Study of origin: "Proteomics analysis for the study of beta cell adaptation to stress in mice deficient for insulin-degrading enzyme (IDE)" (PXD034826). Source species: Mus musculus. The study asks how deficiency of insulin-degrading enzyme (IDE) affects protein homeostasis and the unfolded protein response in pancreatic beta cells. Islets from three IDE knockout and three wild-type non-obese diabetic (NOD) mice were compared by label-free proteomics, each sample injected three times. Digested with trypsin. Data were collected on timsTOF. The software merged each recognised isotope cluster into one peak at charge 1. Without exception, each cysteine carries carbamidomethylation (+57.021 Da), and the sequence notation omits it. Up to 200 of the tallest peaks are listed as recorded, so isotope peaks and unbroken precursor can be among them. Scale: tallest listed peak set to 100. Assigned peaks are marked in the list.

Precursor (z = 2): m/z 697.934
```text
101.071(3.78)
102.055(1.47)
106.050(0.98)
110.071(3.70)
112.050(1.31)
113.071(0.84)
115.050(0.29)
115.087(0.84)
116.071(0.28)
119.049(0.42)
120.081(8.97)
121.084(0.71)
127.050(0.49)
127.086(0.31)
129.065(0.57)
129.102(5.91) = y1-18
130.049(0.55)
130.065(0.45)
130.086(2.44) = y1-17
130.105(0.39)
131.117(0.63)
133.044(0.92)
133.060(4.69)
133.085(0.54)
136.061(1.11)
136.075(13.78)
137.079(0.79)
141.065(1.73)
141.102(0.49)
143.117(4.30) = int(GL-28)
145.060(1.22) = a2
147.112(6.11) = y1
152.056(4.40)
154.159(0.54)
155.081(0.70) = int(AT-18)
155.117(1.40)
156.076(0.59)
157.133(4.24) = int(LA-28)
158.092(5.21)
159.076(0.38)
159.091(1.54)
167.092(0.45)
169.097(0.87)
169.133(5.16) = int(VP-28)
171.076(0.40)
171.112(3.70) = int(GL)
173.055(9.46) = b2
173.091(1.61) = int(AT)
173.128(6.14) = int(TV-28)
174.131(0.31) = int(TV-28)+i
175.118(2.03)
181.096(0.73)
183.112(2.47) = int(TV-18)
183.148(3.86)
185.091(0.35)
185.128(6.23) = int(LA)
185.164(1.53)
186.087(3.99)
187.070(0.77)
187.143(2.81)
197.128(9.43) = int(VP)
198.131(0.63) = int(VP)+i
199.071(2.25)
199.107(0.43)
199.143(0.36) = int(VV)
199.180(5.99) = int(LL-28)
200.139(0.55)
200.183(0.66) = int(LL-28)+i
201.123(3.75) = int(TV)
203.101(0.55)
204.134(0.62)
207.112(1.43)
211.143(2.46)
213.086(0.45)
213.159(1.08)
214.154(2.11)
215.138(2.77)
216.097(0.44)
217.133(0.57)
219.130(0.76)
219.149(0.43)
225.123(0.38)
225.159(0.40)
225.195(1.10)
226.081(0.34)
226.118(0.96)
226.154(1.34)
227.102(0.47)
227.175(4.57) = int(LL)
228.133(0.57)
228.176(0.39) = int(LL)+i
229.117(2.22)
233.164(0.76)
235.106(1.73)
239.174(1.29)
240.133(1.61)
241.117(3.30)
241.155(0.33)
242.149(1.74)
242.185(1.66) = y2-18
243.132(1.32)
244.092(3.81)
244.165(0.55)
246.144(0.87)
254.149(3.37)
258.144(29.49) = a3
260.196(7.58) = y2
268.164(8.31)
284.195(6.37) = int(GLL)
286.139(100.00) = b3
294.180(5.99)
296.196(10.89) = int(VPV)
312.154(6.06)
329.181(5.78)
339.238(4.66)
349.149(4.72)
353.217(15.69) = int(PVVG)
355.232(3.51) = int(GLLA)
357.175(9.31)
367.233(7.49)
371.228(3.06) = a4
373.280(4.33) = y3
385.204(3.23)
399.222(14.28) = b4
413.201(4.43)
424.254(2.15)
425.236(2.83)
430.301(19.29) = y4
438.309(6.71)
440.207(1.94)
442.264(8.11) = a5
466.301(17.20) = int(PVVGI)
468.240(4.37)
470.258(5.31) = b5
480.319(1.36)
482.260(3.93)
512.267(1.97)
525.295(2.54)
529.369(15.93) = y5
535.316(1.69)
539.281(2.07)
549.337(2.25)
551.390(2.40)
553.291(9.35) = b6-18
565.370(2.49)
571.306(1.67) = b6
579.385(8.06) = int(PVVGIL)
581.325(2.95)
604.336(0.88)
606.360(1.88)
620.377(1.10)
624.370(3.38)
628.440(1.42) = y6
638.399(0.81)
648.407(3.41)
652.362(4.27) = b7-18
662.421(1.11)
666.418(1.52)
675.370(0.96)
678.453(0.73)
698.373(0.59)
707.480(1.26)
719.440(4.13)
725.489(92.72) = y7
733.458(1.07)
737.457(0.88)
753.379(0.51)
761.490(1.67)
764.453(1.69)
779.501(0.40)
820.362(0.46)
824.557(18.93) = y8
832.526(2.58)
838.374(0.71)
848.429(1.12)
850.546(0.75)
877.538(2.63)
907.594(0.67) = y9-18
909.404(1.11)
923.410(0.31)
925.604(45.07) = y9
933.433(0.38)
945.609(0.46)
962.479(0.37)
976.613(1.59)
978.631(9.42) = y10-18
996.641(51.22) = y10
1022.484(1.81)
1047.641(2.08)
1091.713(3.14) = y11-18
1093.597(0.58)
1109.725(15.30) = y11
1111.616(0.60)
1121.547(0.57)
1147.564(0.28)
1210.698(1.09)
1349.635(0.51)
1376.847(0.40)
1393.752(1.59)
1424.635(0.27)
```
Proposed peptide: DGLLATVPVVGILK
Assignment confidence: 99%
Mods: none; Molecular formula: C65H115N15O18; Theoretical neutral mass: 1393.8545 Da; Cleavages seen: 12 of 13; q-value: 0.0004; Organism: Mus musculus; Precursor neutral mass: 1393.853 Da; Stretches of unproven order: D1-G2